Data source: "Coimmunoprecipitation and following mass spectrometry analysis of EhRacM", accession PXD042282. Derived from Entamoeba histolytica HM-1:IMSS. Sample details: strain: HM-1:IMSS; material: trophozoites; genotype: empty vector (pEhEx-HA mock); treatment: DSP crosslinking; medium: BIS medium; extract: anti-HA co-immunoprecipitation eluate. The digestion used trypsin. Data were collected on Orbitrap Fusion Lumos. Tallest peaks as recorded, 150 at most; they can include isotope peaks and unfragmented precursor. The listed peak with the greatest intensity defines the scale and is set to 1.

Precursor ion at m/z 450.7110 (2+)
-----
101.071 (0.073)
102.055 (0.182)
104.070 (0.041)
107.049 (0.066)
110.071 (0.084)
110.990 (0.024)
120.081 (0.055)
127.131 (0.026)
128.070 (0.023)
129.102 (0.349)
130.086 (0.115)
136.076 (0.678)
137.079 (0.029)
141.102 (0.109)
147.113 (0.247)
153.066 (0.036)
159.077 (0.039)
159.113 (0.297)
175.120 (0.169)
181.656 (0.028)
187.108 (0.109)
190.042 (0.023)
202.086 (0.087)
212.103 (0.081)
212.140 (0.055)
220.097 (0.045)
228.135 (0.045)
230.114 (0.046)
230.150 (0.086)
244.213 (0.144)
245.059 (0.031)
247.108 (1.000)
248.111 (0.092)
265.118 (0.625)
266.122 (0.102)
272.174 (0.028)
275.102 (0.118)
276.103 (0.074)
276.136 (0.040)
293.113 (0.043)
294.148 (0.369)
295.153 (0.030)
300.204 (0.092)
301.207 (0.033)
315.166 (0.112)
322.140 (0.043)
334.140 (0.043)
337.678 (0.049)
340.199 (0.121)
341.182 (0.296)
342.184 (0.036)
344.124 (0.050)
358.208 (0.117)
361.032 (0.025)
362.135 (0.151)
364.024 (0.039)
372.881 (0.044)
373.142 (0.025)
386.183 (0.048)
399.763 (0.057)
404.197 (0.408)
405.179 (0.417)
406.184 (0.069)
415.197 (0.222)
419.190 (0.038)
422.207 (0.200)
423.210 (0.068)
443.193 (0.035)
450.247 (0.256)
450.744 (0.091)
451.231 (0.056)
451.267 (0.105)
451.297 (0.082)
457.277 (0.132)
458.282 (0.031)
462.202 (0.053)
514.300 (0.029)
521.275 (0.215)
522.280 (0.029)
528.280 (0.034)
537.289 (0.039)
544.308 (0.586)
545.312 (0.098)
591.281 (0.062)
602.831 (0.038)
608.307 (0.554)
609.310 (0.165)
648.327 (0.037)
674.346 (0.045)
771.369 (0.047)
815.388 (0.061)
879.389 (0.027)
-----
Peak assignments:
- immonium Q, 101.07
- a1, 102.06
- y1-H2O, 129.10
- y1-NH3, 130.09
- immonium Y, 136.08
- immonium Y isotope, 137.08
- y1, 147.11
- y2-CH4SO, 230.15
- a2, 265.12
- a2 isotope, 266.12
- b2-H2O, 275.10
- y2-H2O, 276.14
- b2, 293.11
- y2, 294.15
- y2 isotope, 295.15
- SVQ internal, 315.17
- y3-CH4SO, 358.21
- b3-H2O, 362.14
- y3-H2O, 404.20
- y3-NH3, 405.18
- y3-NH3 isotope, 406.18
- y3, 422.21
- y3 isotope, 423.21
- y4-CH4SO, 457.28
- y4-CH4SO isotope, 458.28
- SVQM[+15.9949] internal, 462.20
- y4, 521.28
- y4 isotope, 522.28
- y5-CH4SO, 544.31
- y5-CH4SO isotope, 545.31
- y5-NH3, 591.28
- y5, 608.31
- y5 isotope, 609.31
- y6, 771.37
Match: EYSVQM[+15.9949]K
Confidence: almost certain
Monoisotopic mass: 899.4059 Da
Precursor mass error: +1.8 ppm
Backbone bonds with an ion: 6 of 6
Protein's organism: Entamoeba histolytica
Measured neutral mass: 899.407 Da
Residues the ladder does not order: none